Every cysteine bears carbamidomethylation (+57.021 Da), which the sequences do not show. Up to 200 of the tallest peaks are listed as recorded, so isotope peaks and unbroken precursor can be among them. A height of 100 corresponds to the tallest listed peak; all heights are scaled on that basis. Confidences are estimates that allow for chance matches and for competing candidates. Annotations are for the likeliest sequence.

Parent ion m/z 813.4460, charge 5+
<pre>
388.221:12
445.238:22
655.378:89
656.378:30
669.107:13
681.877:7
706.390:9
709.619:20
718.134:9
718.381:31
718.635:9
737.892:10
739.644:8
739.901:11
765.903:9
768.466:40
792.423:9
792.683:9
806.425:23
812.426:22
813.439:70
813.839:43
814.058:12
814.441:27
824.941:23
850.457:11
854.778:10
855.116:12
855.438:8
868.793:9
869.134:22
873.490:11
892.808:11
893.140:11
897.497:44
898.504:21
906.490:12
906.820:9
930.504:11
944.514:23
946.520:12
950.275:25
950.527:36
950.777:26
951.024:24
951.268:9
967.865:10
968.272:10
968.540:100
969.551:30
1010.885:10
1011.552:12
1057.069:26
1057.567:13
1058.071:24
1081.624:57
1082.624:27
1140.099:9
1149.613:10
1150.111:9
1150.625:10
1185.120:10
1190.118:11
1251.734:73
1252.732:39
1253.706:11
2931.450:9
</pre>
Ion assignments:
- 388.221: y(4)
- 445.238: y(5) +G
- 655.378: y(7) +PL
- 768.466: y(8) +L
- 897.497: y(9) +E
- 968.540: y(10) +A
- 1081.624: y(11) +L
- 1251.734: y(13) +GI
- 1140.099: b(21)^2
- 854.778: b(24)^3 +VPS
- 950.527: y(10)-18
- 656.378: y(7) iso1
- 855.116: b(24)^3 iso1
- 898.504: y(9) iso1
- 969.551: y(10) iso1
- 1082.624: y(11) iso1
- 1252.732: y(13) iso1
Proposed peptide: GHAPTPATLRDFLAERLPGFMVPSHIGILAELPLGPSGK
Probability: 0.90
Modifications: none
Formula: C186H296N50O50S
Calculated mass: 4062.1877 Da
Bonds covered: 10 of 38
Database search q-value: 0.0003
Protein match: Non-ribosomal peptide synthase (MXAN_4414, Q1D438)
Taxon: Myxococcus xanthus
Observed mass: 4062.194 Da
Stretches of unproven order: G1-M21, V22-S24, H25-I26, G27-I28, P33-L34, P36-K39

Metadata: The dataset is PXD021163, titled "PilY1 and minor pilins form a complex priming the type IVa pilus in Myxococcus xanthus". The biological source of the sample is Myxococcus xanthus DK 1622. For digestion, trypsin was used. Acquisition was done on Q Exactive.